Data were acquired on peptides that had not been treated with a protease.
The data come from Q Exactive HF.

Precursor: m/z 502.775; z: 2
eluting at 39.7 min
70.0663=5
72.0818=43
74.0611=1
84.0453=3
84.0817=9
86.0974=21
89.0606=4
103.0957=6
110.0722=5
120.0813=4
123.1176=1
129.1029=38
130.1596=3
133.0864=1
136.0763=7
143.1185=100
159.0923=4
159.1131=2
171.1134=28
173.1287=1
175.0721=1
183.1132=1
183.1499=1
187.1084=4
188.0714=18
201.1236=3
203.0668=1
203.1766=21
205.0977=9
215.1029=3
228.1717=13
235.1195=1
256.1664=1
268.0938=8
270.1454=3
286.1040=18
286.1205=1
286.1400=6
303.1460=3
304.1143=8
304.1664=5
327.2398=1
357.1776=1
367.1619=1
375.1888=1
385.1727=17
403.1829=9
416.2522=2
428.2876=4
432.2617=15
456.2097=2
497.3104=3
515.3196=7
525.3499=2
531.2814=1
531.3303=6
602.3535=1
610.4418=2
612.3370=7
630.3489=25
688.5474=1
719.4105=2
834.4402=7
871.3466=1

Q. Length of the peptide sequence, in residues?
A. It contains 9 residues.

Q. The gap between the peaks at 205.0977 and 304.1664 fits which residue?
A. Taking the difference yields 99.0687, in agreement with valine (V), residue mass 99.0684.

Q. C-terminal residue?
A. Tryptophan, W.

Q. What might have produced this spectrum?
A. AVDSTVKVW
Certainty: 99%

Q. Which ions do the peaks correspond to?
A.
| m/z | ion |
|---|---|
| 205.0977 | y1+ |
| 304.1664 | y2+ |
| 432.2617 | y3+ |
| 531.3303 | y4+ |
| 719.4105 | y6+ |
| 834.4402 | y7+ |
| 171.1134 | b2+ |
| 286.1400 | b3+ |
| 456.2097 | b5-H2O+ |
| 143.1185 | a2+ |
| 173.1287 | int TV-CO |
| 175.0721 | int DS-CO |
| 183.1132 | int TV-H2O |
| 187.1084 | int VD-CO |
| 201.1236 | int TV |
| 203.0668 | int DS |
| 215.1029 | int VD |
| 228.1717 | int VK |
| 286.1040 | int DST-H2O |
| 304.1143 | int DST |
| 327.2398 | int VKV |
| 403.1829 | int VDST |
| 416.2522 | int STVK |
| 428.2876 | int TVKV |
| 72.0818 | immonium V |
| 74.0611 | immonium T |
| 84.0817 | immonium K-NH3 |
| 159.0923 | immonium W |

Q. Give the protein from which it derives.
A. E3 ubiquitin-protein ligase TRAF7 (TRAF7, Q6Q0C0), residues 660 to 668.